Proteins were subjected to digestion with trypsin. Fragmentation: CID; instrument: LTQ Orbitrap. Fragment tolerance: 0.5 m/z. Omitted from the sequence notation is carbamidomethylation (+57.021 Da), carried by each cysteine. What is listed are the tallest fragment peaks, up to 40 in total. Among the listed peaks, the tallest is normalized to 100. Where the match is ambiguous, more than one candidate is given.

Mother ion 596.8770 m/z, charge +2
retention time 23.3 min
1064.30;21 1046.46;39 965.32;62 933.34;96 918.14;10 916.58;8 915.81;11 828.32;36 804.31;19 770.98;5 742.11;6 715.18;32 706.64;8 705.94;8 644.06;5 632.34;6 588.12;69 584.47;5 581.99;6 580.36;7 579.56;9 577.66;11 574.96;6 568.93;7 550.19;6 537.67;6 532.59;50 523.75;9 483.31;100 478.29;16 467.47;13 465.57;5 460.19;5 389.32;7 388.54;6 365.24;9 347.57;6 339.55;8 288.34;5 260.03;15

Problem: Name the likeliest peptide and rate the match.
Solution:
1. KVHINIVEIK, probability 99%

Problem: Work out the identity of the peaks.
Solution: 260.03 (y2), 715.18 (y6), 828.32 (y7), 965.32 (y8), 483.31 (y8²⁺), 1064.30 (y9), 532.59 (y9²⁺), 365.24 (b3), 478.29 (b4), 804.31 (b7), 933.34 (b8), 467.47 (b8²⁺), 1046.46 (b9), 460.19 (b4-H2O), 523.75 (b9²⁺ or y9-H2O²⁺), 588.12 (precursor-H2O²⁺)

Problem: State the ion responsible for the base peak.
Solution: The ion observed at m/z 483.31 is y8²⁺. It represents the last 8 residues (HINIVEIK), charge 2+.

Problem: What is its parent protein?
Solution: Small ribosomal subunit protein uS3 (rpsC, A0A2T5IP89), residues 97 to 106.

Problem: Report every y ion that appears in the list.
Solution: y2, y6, y7, y8 and y9.